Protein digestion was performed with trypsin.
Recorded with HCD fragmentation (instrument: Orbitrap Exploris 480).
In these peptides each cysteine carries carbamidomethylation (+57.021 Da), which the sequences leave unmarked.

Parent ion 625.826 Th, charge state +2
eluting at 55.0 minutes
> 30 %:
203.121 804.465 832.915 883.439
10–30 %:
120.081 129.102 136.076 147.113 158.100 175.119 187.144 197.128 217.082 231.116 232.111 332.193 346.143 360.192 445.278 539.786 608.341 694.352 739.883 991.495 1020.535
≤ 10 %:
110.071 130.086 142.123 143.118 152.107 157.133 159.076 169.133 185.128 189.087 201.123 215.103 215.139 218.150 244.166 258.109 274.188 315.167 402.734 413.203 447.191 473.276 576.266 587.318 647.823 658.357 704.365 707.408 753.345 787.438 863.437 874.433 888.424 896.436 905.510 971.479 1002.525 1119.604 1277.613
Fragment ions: 129.102 is y1-H2O | 130.086 is y1-NH3 | 136.076 is imm Y | 147.113 is y1 | 169.133 is internal PV-CO | 189.087 is internal DT-CO | 197.128 is internal PV | 201.123 is y2-NH3 | 203.121 is a2 | 215.103 is internal VD | 217.082 is internal DT | 218.150 is y2 | 231.116 is b2 | 315.167 is y3-NH3 | 332.193 is y3 | 346.143 is b3 | 360.192 is internal PVY | 402.734 is y7(2+) | 413.203 is internal VDTP | 445.278 is y4 | 447.191 is b4 | 473.276 is internal PVYL | 587.318 is internal PVYLN | 608.341 is y5 | 658.357 is internal PVYLNA | 707.408 is y6 | 787.438 is y7-NH3 | 804.465 is y7 | 905.510 is y8 | 1002.525 is y9-H2O | 1020.535 is y9 | 1119.604 is y10
Assignment: MVDTPVYLNAK, 0.99
Modifications: none
Molecular formula: C56H91N13O17S
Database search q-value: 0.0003
Organism: Dehalobacter restrictus
Measured neutral mass: 1249.637 Da
Residues the ladder does not order: none